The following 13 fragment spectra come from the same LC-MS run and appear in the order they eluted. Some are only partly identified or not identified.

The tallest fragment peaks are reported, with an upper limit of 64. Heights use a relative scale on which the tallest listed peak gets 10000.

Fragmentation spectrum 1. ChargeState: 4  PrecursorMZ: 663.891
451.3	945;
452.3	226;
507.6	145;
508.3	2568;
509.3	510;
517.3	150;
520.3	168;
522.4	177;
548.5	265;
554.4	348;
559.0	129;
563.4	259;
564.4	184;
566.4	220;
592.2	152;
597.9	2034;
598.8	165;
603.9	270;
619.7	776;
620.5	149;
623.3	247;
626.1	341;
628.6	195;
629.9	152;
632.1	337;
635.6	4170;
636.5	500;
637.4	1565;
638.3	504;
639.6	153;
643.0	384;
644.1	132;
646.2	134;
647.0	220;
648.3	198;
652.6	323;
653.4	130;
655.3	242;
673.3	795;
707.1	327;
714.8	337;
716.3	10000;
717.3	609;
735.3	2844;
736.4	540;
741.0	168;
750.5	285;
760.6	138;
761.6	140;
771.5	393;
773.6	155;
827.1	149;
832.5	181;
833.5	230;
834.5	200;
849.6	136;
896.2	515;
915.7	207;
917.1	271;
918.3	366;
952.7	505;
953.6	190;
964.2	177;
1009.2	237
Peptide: none found
Neutral mass: 2651.535 Da

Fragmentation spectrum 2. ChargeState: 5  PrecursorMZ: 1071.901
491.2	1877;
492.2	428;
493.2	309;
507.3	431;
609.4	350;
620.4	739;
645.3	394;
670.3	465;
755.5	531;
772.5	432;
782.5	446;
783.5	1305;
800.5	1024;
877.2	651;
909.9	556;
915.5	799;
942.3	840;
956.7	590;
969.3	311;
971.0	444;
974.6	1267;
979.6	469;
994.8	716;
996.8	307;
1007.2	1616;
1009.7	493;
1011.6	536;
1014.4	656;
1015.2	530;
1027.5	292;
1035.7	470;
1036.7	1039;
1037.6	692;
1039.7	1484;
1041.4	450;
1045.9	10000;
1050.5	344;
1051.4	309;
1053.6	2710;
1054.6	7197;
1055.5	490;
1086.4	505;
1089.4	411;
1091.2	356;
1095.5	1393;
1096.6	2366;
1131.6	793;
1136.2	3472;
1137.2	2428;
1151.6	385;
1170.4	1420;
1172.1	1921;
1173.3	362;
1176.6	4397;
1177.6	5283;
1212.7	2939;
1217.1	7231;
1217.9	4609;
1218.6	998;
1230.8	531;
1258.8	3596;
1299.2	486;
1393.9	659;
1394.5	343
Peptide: unassigned
Neutral mass: 5354.469 Da

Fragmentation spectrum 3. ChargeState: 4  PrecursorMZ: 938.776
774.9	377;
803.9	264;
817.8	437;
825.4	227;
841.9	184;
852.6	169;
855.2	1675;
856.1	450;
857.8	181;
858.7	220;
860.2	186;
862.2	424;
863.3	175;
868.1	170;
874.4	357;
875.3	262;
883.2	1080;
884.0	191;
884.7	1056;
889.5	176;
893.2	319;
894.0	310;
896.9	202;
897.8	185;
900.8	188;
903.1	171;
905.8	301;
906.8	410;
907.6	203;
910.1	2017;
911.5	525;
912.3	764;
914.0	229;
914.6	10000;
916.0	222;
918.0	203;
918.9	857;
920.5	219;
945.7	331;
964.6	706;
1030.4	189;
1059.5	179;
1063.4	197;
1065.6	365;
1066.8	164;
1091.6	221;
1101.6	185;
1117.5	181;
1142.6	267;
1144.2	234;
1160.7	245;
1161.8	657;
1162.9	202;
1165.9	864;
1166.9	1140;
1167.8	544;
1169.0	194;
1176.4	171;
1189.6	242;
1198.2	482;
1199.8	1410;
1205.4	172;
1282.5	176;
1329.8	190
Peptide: none found
Neutral mass: 3751.075 Da

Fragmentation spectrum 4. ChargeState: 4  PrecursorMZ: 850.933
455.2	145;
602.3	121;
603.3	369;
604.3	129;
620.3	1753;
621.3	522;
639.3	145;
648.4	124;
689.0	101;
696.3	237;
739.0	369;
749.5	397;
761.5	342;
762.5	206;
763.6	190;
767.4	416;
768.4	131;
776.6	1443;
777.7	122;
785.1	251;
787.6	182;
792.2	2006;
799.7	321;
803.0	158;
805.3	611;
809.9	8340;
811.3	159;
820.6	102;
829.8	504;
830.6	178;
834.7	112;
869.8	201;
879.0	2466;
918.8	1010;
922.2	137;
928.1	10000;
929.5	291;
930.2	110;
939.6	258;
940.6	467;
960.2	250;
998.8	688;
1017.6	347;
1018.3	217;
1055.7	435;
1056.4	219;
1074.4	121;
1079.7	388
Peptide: unassigned
Neutral mass: 3399.703 Da

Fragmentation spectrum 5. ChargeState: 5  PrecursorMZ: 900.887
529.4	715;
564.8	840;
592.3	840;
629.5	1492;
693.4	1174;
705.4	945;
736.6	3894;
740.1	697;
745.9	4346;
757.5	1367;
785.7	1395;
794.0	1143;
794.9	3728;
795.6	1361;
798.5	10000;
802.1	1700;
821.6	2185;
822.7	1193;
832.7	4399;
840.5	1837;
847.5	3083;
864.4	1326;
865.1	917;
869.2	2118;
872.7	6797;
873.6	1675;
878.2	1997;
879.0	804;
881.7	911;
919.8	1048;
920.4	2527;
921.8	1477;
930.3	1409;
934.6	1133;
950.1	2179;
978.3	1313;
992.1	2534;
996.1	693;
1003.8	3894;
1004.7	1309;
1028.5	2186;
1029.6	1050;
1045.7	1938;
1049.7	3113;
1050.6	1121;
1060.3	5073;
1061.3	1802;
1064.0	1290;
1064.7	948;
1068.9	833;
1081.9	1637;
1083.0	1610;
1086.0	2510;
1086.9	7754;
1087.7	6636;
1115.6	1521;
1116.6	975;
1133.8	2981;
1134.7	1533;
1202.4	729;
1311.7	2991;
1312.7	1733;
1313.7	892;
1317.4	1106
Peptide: not identified
Neutral mass: 4499.399 Da

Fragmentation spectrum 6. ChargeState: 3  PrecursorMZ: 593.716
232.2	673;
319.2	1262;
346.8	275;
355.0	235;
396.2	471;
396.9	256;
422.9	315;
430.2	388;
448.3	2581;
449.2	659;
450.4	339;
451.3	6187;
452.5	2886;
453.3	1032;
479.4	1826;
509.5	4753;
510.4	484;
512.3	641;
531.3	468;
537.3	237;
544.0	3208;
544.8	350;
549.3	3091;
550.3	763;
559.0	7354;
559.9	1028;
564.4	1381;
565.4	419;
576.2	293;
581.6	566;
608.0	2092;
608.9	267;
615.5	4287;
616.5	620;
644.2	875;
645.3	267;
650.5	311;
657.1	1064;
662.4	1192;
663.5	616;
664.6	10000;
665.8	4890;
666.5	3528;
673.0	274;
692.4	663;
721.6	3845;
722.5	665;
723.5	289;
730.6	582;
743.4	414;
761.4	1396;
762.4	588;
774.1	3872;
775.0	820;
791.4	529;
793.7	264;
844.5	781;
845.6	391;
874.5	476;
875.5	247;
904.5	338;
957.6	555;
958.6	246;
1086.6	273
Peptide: no reliable match
Neutral mass: 1778.126 Da

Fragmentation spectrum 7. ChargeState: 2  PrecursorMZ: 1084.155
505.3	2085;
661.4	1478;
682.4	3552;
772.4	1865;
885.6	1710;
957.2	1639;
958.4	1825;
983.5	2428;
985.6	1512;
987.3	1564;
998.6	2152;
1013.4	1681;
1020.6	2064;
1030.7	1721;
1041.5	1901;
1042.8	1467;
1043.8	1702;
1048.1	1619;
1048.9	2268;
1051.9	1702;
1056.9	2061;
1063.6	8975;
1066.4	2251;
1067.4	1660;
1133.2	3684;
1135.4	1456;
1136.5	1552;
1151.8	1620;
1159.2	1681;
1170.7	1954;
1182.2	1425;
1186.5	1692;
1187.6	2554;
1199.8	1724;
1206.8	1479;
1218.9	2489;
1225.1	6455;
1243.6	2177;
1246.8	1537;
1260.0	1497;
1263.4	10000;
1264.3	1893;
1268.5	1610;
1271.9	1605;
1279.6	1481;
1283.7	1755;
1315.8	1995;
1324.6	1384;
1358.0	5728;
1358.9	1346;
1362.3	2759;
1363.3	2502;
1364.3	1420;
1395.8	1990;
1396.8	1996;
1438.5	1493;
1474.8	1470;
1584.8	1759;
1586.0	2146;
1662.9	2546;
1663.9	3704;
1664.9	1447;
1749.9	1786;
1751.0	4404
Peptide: (+304.21)-LSPAVLLSGLTEVPIPTR (possible)
Neutral mass: 2166.295 Da
Annotation:
505.3	2085 [b2];
661.4	1478 [unknown];
682.4	3552 [y6];
772.4	1865 [b5];
885.6	1710 [b6];
957.2	1639 [unknown];
958.4	1825 [unknown];
983.5	2428 [unknown];
985.6	1512 [unknown];
987.3	1564 [unknown];
998.6	2152 [b7];
1013.4	1681 [unknown];
1020.6	2064 [unknown];
1030.7	1721 [unknown];
1041.5	1901 [unknown];
1042.8	1467 [unknown];
1043.8	1702 [unknown];
1048.1	1619 [unknown];
1048.9	2268 [unknown];
1051.9	1702 [unknown];
1056.9	2061 [unknown];
1063.6	8975 [unknown];
1066.4	2251 [unknown];
1067.4	1660 [unknown];
1133.2	3684 [unknown];
1135.4	1456 [unknown];
1136.5	1552 [unknown];
1151.8	1620 [unknown];
1159.2	1681 [unknown];
1170.7	1954 [unknown];
1182.2	1425 [unknown];
1186.5	1692 [unknown];
1187.6	2554 [unknown];
1199.8	1724 [unknown];
1206.8	1479 [unknown];
1218.9	2489 [unknown];
1225.1	6455 [unknown];
1243.6	2177 [unknown];
1246.8	1537 [unknown];
1260.0	1497 [unknown];
1263.4	10000 [unknown];
1264.3	1893 [unknown];
1268.5	1610 [unknown];
1271.9	1605 [unknown];
1279.6	1481 [unknown];
1283.7	1755 [unknown];
1315.8	1995 [unknown];
1324.6	1384 [unknown];
1358.0	5728 [unknown];
1358.9	1346 [unknown];
1362.3	2759 [unknown];
1363.3	2502 [unknown];
1364.3	1420 [unknown];
1395.8	1990 [y13];
1396.8	1996 [y13 M+1];
1438.5	1493 [unknown];
1474.8	1470 [unknown];
1584.8	1759 [unknown];
1586.0	2146 [unknown];
1662.9	2546 [y16];
1663.9	3704 [b14-H2O];
1664.9	1447 [b14-H2O M+1];
1749.9	1786 [y17];
1751.0	4404 [unknown]

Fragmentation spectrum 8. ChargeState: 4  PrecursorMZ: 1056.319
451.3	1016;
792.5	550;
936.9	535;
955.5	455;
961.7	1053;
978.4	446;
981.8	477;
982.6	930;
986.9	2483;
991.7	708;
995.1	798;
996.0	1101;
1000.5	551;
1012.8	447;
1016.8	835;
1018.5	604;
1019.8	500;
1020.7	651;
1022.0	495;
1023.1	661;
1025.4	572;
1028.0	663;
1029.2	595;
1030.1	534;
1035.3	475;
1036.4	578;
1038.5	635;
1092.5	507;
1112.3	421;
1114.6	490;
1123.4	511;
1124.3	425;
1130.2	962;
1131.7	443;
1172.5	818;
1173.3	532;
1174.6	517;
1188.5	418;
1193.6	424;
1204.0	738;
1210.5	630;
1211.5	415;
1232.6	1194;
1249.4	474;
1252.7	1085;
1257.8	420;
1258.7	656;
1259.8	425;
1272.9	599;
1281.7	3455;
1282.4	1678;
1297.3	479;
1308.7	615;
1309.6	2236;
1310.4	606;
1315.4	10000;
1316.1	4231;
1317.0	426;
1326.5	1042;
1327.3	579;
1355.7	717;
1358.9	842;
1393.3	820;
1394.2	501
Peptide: no reliable match
Neutral mass: 4221.247 Da

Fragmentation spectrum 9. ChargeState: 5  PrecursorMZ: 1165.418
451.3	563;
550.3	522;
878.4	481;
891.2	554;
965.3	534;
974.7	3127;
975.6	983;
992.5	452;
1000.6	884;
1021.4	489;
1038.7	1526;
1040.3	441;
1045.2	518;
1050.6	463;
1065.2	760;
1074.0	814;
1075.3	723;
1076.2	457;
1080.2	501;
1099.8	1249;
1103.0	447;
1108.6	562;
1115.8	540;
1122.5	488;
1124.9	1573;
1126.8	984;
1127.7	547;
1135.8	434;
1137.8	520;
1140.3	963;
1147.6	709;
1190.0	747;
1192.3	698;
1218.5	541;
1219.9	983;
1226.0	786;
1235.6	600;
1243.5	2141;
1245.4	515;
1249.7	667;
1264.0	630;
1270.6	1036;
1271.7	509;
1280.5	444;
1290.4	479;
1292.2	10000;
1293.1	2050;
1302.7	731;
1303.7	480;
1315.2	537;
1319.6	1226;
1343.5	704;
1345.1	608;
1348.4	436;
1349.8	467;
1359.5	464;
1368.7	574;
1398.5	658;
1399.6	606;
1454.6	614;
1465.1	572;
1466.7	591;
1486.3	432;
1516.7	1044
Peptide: unknown
Neutral mass: 5822.054 Da

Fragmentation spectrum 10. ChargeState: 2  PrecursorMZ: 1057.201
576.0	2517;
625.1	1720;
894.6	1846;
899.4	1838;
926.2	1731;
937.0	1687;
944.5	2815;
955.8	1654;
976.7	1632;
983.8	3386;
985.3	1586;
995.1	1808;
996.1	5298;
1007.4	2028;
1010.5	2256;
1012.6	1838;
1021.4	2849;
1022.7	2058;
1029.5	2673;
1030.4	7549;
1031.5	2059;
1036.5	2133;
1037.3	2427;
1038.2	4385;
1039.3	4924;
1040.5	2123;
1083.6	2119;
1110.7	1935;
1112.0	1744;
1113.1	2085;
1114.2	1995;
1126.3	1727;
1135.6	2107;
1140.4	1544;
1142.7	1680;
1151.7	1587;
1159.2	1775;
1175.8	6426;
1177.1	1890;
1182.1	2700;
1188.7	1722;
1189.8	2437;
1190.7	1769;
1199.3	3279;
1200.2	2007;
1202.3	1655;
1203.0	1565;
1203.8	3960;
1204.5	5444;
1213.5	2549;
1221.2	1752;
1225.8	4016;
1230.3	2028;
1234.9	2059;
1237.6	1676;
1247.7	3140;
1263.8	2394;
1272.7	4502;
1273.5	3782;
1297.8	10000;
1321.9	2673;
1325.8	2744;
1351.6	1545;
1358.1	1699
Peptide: no peptide assigned
Neutral mass: 2112.387 Da

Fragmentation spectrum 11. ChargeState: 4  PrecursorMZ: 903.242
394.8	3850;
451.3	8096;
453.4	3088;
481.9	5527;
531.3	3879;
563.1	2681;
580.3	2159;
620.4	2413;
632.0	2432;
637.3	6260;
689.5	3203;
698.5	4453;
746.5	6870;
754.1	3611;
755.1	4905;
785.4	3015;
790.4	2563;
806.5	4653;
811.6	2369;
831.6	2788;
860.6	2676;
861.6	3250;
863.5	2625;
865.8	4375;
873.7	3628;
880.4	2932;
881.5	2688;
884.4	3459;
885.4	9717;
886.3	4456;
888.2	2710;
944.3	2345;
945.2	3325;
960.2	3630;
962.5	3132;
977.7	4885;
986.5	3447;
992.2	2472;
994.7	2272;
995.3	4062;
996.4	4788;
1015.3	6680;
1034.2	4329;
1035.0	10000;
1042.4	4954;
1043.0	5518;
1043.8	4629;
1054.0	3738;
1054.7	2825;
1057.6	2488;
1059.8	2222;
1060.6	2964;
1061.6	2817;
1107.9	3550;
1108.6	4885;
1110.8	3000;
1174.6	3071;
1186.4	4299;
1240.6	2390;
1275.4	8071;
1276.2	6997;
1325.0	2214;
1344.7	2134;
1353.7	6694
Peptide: (+304.21)-MVVTAVGVNSQTGIILTLLGVNEDDEGEK(+304.21) (confident)
Share of listed intensity explained: 33% | Cleavages seen: 16 of 28 | Neutral mass: 3608.939 Da
Annotation:
394.8	3850 [unknown];
451.3	8096 [y1];
453.4	3088 [unknown];
481.9	5527 [unknown];
531.3	3879 [unknown];
563.1	2681 [unknown];
580.3	2159 [y2];
620.4	2413 [y8++ or y3-NH3];
632.0	2432 [b10++];
637.3	6260 [y3];
689.5	3203 [unknown];
698.5	4453 [unknown];
746.5	6870 [unknown];
754.1	3611 [unknown];
755.1	4905 [unknown];
785.4	3015 [unknown];
790.4	2563 [unknown];
806.5	4653 [b5];
811.6	2369 [y12++];
831.6	2788 [b14++];
860.6	2676 [unknown];
861.6	3250 [unknown];
863.5	2625 [y5-H2O];
865.8	4375 [unknown];
873.7	3628 [unknown];
880.4	2932 [unknown];
881.5	2688 [unknown];
884.4	3459 [unknown];
885.4	9717 [unknown];
886.3	4456 [unknown];
888.2	2710 [b15++];
944.3	2345 [unknown];
945.2	3325 [unknown];
960.2	3630 [unknown];
962.5	3132 [b7];
977.7	4885 [unknown];
986.5	3447 [unknown];
992.2	2472 [unknown];
994.7	2272 [unknown];
995.3	4062 [b17++];
996.4	4788 [y6];
1015.3	6680 [unknown];
1034.2	4329 [unknown];
1035.0	10000 [unknown];
1042.4	4954 [unknown];
1043.0	5518 [unknown];
1043.8	4629 [unknown];
1054.0	3738 [unknown];
1054.7	2825 [unknown];
1057.6	2488 [unknown];
1059.8	2222 [y17++];
1060.6	2964 [unknown];
1061.6	2817 [unknown];
1107.9	3550 [unknown];
1108.6	4885 [b19++];
1110.8	3000 [y18++];
1174.6	3071 [y19++];
1186.4	4299 [b21++];
1240.6	2390 [unknown];
1275.4	8071 [y21++];
1276.2	6997 [unknown];
1325.0	2214 [y22++];
1344.7	2134 [y23-NH3++ or y23-H2O++];
1353.7	6694 [y23++]

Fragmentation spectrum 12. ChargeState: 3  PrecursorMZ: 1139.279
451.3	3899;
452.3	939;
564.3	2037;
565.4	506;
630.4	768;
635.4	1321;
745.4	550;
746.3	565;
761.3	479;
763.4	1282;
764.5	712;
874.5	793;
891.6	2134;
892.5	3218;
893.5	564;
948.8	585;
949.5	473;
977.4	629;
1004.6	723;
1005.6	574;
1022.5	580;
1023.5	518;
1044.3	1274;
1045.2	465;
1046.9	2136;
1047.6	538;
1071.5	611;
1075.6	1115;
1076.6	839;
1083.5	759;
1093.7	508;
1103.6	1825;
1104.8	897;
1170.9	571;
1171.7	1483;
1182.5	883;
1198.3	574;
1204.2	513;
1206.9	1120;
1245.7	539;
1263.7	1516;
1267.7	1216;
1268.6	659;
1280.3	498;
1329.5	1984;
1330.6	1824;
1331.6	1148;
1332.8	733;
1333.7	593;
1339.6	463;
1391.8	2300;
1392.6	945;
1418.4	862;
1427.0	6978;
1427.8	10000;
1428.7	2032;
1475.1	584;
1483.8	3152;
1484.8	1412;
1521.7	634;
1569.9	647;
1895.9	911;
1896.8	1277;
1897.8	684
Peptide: (+304.21)-VLLDNYC(+57.02)FPENLLGMQEAIQQAIK(+304.21) (confident)
Share of listed intensity explained: 39% | Cleavages seen: 12 of 23 | Neutral mass: 3414.815 Da
Annotation:
451.3	3899 [y1];
452.3	939 [y1 M+1];
564.3	2037 [y2];
565.4	506 [y2 M+1];
630.4	768 [b3];
635.4	1321 [y3];
745.4	550 [unknown];
746.3	565 [unknown];
761.3	479 [unknown];
763.4	1282 [y4];
764.5	712 [y4 M+1];
874.5	793 [unknown];
891.6	2134 [y5];
892.5	3218 [unknown];
893.5	564 [unknown];
948.8	585 [b13++];
949.5	473 [unknown];
977.4	629 [unknown];
1004.6	723 [unknown];
1005.6	574 [unknown];
1022.5	580 [b6];
1023.5	518 [unknown];
1044.3	1274 [y16++];
1045.2	465 [unknown];
1046.9	2136 [unknown];
1047.6	538 [unknown];
1071.5	611 [unknown];
1075.6	1115 [y7];
1076.6	839 [y7 M+1];
1083.5	759 [unknown];
1093.7	508 [unknown];
1103.6	1825 [unknown];
1104.8	897 [unknown];
1170.9	571 [unknown];
1171.7	1483 [unknown];
1182.5	883 [b7];
1198.3	574 [unknown];
1204.2	513 [unknown];
1206.9	1120 [b18++];
1245.7	539 [unknown];
1263.7	1516 [unknown];
1267.7	1216 [unknown];
1268.6	659 [unknown];
1280.3	498 [unknown];
1329.5	1984 [b8];
1330.6	1824 [b8 M+1];
1331.6	1148 [unknown];
1332.8	733 [unknown];
1333.7	593 [unknown];
1339.6	463 [unknown];
1391.8	2300 [unknown];
1392.6	945 [unknown];
1418.4	862 [unknown];
1427.0	6978 [b22++];
1427.8	10000 [unknown];
1428.7	2032 [unknown];
1475.1	584 [unknown];
1483.8	3152 [unknown];
1484.8	1412 [unknown];
1521.7	634 [unknown];
1569.9	647 [unknown];
1895.9	911 [b13];
1896.8	1277 [b13 M+1];
1897.8	684 [unknown]

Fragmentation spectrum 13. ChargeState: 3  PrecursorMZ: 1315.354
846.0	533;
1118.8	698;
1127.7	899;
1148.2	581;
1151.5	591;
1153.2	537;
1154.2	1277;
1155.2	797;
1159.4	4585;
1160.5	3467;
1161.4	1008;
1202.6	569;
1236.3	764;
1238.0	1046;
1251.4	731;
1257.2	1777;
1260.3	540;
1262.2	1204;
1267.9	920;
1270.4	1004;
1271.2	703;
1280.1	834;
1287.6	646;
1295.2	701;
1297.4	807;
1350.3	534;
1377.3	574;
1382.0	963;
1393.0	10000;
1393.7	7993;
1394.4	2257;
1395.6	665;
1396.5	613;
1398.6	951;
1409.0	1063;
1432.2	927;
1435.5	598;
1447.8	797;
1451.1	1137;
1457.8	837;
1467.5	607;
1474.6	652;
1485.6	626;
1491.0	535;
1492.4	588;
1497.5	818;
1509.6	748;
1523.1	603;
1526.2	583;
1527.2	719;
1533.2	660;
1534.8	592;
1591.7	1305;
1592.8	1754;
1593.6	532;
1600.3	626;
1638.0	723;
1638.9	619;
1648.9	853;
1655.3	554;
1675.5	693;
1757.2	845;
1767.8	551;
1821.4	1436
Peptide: no confident match
Neutral mass: 3943.040 Da

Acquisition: The sample was obtained from Homo sapiens. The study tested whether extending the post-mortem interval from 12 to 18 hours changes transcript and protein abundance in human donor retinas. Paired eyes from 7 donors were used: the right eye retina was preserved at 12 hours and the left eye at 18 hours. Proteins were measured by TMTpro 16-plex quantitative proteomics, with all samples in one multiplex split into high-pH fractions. Sample conditions: material: retina (macular punch inferior to fovea); mixed in multiplex: post-mortem interval 12 h and 18 h, 7 donors; fraction: high pH fraction 34% acetonitrile. Protein digestion was performed with trypsin. Tandem mass spectra were obtained on Orbitrap Eclipse by means of CID fragmentation. Expect fragment mass errors of up to 0.5 m/z.